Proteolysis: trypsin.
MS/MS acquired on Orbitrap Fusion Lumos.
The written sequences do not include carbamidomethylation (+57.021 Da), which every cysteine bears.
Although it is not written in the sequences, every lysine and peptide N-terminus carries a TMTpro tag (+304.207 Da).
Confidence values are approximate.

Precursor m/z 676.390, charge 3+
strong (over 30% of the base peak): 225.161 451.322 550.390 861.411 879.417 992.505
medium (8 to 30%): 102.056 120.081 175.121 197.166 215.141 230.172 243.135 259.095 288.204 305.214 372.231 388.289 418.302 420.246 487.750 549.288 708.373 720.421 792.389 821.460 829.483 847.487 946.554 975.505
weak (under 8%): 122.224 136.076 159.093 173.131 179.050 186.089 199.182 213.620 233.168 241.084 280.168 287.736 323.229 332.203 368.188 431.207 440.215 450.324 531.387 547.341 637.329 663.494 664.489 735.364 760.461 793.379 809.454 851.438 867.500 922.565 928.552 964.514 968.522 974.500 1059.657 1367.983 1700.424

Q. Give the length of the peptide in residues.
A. Peptide length = 15 residues.

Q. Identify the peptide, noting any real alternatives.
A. LLNDSVLFLAAYDLR, probability 99%

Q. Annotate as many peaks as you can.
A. 120.081 immonium F; 136.076 immonium Y; 175.121 y1; 288.204 y2; 305.214 whole tag; 418.302 b1; 531.387 b2; 637.329 y5; 708.373 y6; 760.461 b4; 821.460 y7; 829.483 b5-H2O; 847.487 b5; 928.552 b6-H2O; 946.554 b6; 968.522 y8; 1059.657 b7

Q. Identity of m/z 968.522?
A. The signal at m/z 968.522 is annotated y8: the last 8 residues (FLAAYDLR), charge 1+.